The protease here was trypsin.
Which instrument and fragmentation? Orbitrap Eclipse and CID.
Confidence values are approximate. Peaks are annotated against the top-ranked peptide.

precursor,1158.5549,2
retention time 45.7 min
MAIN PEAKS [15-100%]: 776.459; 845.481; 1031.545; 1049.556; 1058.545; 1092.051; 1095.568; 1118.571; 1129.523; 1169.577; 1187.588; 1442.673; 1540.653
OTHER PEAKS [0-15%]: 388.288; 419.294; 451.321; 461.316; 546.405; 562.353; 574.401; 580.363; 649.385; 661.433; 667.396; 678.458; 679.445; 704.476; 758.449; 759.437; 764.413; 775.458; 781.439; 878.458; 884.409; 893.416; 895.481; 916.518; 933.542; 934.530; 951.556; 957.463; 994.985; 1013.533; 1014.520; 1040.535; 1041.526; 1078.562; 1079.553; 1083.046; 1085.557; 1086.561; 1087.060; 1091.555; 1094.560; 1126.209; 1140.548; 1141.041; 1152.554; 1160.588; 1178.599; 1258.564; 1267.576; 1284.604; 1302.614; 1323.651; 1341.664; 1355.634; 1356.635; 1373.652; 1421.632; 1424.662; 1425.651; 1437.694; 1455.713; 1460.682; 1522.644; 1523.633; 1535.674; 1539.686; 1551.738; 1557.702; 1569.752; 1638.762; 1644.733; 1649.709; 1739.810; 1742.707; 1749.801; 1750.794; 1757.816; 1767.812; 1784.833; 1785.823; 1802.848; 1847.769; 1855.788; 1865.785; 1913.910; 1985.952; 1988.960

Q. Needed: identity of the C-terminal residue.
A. K (lysine).

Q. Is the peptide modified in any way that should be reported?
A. Yes, it carries a TMTpro tag on the N-terminus, phosphorylation on S5 and a TMTpro tag on K14.

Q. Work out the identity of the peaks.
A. [(451.321, "y1 +K(tmtpro)"), (580.363, "y2 +E"), (667.396, "y3 +S"), (781.439, "y4 +N"), (895.481, "y5 +N"), (1058.545, "y6 +Y"), (1187.588, "y7 +E"), (1302.614, "y8 +D"), (1373.652, "y9 +A"), (1540.653, "y10 +S(ph)"), (1742.707, "y12 +SD"), (1855.788, "y13 +I"), (461.316, "b1 +(tmtpro)-R"), (574.401, "b2 +I"), (661.433, "b3 +S"), (776.459, "b4 +D"), (1129.523, "b7 +S(ph)AD"), (1258.564, "b8 +E"), (1421.632, "b9 +Y"), (1535.674, "b10 +N"), (1649.709, "b11 +N"), (1865.785, "b13 +SE"), (562.353, "y2-H2O"), (649.385, "y3-H2O"), (764.413, "y4-NH3"), (878.458, "y5-NH3"), (1040.535, "y6-H2O"), (1041.526, "y6-NH3"), (1169.577, "y7-H2O"), (1284.604, "y8-H2O"), (1355.634, "y9-H2O"), (1356.635, "y9-NH3"), (1442.673, "y10-H3PO4"), (1522.644, "y10-H2O"), (1523.633, "y10-NH3"), (1557.702, "y11-H3PO4"), (1644.733, "y12-H3PO4"), (1757.816, "y13-H3PO4"), (758.449, "b4-H2O"), (759.437, "b4-NH3"), (845.481, "b5-H3PO4"), (916.518, "b6-H3PO4"), (1031.545, "b7-H3PO4"), (1160.588, "b8-H3PO4"), (1323.651, "b9-H3PO4"), (1437.694, "b10-H3PO4"), (1551.738, "b11-H3PO4"), (1638.762, "b12-H3PO4"), (1767.812, "b13-H3PO4"), (1847.769, "b13-H2O"), (884.409, "b13-H3PO4^2"), (546.405, "a2")]

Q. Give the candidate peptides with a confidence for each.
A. {"(tmtpro)-RISDS(ph)ADEYNNSEK(tmtpro)": 0.99}

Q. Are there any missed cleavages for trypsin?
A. 1, C-terminal to R1.

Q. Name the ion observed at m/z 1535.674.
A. m/z 1535.674, ion b10, the first 10 residues (RISDSADEYN), charge 1+.

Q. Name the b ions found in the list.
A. b1, b2, b3, b4, b7, b8, b9, b10, b11 and b13.

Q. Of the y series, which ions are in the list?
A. y1, y2, y3, y4, y5, y6, y7, y8, y9, y10, y12 and y13.